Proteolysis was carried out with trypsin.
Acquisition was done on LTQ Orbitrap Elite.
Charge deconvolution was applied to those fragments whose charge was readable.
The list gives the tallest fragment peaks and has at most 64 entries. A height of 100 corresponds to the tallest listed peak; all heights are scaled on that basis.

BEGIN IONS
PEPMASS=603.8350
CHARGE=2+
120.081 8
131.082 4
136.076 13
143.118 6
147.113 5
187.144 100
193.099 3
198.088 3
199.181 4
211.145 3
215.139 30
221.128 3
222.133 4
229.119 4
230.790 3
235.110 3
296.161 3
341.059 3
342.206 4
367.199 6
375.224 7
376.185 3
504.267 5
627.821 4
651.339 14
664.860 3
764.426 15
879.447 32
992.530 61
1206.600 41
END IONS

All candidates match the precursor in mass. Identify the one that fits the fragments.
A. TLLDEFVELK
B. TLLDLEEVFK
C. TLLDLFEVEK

C (TLLDLFEVEK).

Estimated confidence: confident
Peaks accounted for: imm F 120.08, y1 147.11, a2 187.14, b2 215.14, int(LD) 229.12, int(LLD) 342.21, y3 375.22, int(DLF) 376.19, y4 504.27, y5 651.34, y6 764.43, y7 879.45, y8 992.53